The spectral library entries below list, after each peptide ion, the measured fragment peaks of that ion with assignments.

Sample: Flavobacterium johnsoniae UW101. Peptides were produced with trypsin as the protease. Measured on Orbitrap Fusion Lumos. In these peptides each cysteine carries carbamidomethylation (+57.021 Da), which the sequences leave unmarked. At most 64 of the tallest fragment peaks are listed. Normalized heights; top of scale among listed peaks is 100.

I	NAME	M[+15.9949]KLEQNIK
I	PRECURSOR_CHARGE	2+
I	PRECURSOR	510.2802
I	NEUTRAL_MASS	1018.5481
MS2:
110.07 : 4
129.10 : 36 = y1-H2O
130.09 : 9 = y1-NH3
139.09 : 2
147.11 : 23 = y1
175.12 : 11
184.11 : 6
212.14 : 19 = b2-CH4SO
230.15 : 4
260.20 : 4 = y2
270.18 : 2
276.14 : 10 = b2
325.22 : 5 = b3-CH4SO
343.23 : 2
354.14 : 2
366.69 : 3
374.24 : 6 = y3
389.22 : 8 = b3
428.78 : 2
431.23 : 2
435.24 : 6
436.76 : 6 = y7²⁺
441.76 : 5
455.75 : 3
456.79 : 5
461.75 : 3
468.36 : 2
469.77 : 6
470.29 : 3
478.28 : 17 = prec-CH4SO²⁺
478.80 : 100
484.29 : 3 = y4-H2O
485.23 : 6 = int LEQN
485.27 : 3 = y4-NH3
502.30 : 10 = y4
518.26 : 2 = b4
519.23 : 3
598.32 : 3
613.33 : 5 = y5-H2O
614.32 : 2 = y5-NH3
614.37 : 3
631.34 : 26 = y5
646.32 : 2 = b5
648.27 : 3
661.34 : 2
678.37 : 2
679.34 : 3
696.37 : 4 = b6-CH4SO
710.43 : 3
727.46 : 3
743.35 : 3 = b6-NH3
744.42 : 51 = y6
754.41 : 2
760.37 : 9 = b6
774.42 : 3
782.49 : 4
785.33 : 3
809.45 : 3 = b7-CH4SO
819.39 : 2
846.47 : 2
872.43 : 3
872.52 : 6 = y7
882.50 : 5
1024.67 : 2
//
Estimated confidence: 0.99

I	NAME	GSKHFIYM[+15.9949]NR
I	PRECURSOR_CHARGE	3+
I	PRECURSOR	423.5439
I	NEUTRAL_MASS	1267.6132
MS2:
116.16 : 4
120.08 : 71 = imm. F
121.26 : 4
124.79 : 5
128.33 : 4
129.10 : 35
135.36 : 5
136.07 : 38 = imm. Y
136.56 : 4
143.73 : 4
151.80 : 5
158.48 : 5
173.06 : 5
173.13 : 8
175.12 : 22 = y1
178.22 : 10
219.60 : 6
231.12 : 45
233.16 : 12
257.14 : 11
265.15 : 12
272.13 : 15 = y2-NH3
279.14 : 8 = b5²⁺
285.13 : 13
289.16 : 16 = y2
293.18 : 12
304.17 : 9
304.81 : 6
321.69 : 28
346.75 : 6
372.20 : 27 = y3-CH4SO
392.20 : 35 = b4-H2O
397.20 : 8
410.21 : 13 = b4
436.20 : 11 = y3
441.21 : 7
466.74 : 7
508.24 : 8
518.23 : 8
529.29 : 12 = a5
535.26 : 100 = y4-CH4SO
539.27 : 8 = b5-H2O
557.28 : 20 = b5
599.26 : 34 = y4
633.10 : 7
648.29 : 6
648.35 : 20 = y5-CH4SO
712.34 : 8 = y5
717.36 : 9
795.41 : 11 = y6-CH4SO
859.41 : 8 = y6
1074.63 : 6
//
Estimated confidence: 0.99

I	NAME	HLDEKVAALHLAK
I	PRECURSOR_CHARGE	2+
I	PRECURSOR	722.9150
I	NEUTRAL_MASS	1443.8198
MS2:
129.10 : 14 = y1-H2O
147.11 : 11 = y1
162.63 : 11
178.21 : 20
183.58 : 10
186.05 : 11
218.15 : 15 = y2
219.94 : 13
223.15 : 48 = a2
250.71 : 11
251.15 : 100 = b2
267.45 : 13
331.23 : 23 = y3
348.16 : 17 = b3-H2O
495.22 : 16 = b4
543.80 : 21
557.80 : 24 = b10²⁺
600.34 : 25
614.35 : 23 = b11²⁺
616.04 : 13
649.86 : 27 = b12²⁺
822.51 : 15 = y8
864.46 : 18 = b8
977.54 : 39 = b9
1020.56 : 13
1038.22 : 15
1079.65 : 24 = y10
1194.68 : 60 = y11
1308.77 : 14
1328.95 : 15
//
Estimated confidence: 0.99

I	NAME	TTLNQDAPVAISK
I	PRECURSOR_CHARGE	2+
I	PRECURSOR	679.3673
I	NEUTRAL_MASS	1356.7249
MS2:
129.10 : 16 = y1-H2O
130.09 : 23 = y1-NH3
132.08 : 5
147.11 : 14 = y1
157.10 : 12
159.08 : 5
169.13 : 5 = int PV-CO
175.11 : 39 = a2
185.09 : 50 = b2-H2O
187.14 : 12 = int TL-CO
197.13 : 5 = int PV
200.14 : 7 = int LN-CO
203.10 : 52 = b2
215.14 : 6 = int TL
216.13 : 11 = y2-H2O
226.08 : 6
228.13 : 21 = int LN
234.14 : 79 = y2
243.11 : 17 = int NQ
244.09 : 5 = int QD
254.15 : 6
268.16 : 17 = int APV
298.18 : 42 = b3-H2O
313.15 : 5
339.20 : 8 = int APVA
341.11 : 5
347.23 : 26 = y3
353.25 : 8
358.13 : 11 = int NQD
381.25 : 13 = int PVAI
383.19 : 6 = int DAPV
412.15 : 5
412.22 : 5 = b4-H2O
418.27 : 41 = y4
429.17 : 7 = int NQDA
430.23 : 10 = b4
452.29 : 9
454.23 : 19
455.75 : 9 = y9-H2O²⁺
468.28 : 6 = int PVAIS
494.22 : 5
504.26 : 10
558.29 : 6 = b5
565.26 : 7
567.31 : 8
614.39 : 100 = y6
656.29 : 6 = b6-NH3
685.42 : 69 = y7
696.32 : 5
727.32 : 6 = b7-NH3
792.39 : 9
800.45 : 90 = y8
809.41 : 10
910.50 : 10 = y9-H2O
911.48 : 36 = y9-NH3
928.51 : 43 = y9
938.49 : 5
1008.50 : 5
1025.52 : 19 = y10-NH3
1042.55 : 95 = y10
1053.52 : 8
1138.60 : 8 = y11-NH3
1155.63 : 28 = y11
1246.52 : 5
//
Estimated confidence: 0.99